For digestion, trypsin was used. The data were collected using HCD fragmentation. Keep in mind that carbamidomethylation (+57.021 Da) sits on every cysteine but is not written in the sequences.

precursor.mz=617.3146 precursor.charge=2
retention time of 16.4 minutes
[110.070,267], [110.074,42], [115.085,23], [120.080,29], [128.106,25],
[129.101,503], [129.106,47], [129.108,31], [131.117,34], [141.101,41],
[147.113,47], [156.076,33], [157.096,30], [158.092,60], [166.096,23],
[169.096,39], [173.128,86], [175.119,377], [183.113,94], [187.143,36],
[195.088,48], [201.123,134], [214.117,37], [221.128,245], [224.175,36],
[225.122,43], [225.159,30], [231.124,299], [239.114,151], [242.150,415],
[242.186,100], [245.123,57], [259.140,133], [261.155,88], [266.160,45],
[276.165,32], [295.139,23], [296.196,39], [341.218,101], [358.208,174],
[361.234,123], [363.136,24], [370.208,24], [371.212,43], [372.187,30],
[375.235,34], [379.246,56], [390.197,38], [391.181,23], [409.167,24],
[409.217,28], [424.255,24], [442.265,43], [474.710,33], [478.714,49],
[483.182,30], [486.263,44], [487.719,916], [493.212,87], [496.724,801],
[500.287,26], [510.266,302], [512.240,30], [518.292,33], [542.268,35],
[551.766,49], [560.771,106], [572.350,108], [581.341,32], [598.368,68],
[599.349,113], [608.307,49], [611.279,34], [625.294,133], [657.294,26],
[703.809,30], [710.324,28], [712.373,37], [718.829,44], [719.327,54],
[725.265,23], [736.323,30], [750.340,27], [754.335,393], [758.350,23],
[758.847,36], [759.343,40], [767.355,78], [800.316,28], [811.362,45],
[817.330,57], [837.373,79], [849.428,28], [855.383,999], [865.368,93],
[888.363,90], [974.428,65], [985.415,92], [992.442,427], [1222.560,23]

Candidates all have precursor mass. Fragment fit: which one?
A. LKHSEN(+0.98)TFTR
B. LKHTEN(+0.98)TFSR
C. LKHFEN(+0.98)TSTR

Option B.

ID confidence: 99%
Marked peaks: 855.383 [y7], 487.719 [y8-H2O++], 496.724 [y8++], 992.442 [y8], 754.335 [y6], 175.119 [y1], 510.266 [y4], 110.070 [imm(H)], 239.114 [HT internal], 625.294 [y5], 361.234 [b3-H2O], 560.771 [y9++], 242.186 [b2], 837.373 [y7-H2O], 974.428 [y8-H2O], 158.092 [y1-NH3], 245.123 [y2-NH3], 379.246 [b3], 551.766 [y9-H2O++], 608.307 [precursor-H2O++], 266.160 [KH internal], 224.175 [b2-H2O], 483.182 [HTEN(+0.98) internal], 736.323 [y6-H2O], 225.159 [b2-NH3], 120.080 [imm(F)], 409.217 [y3]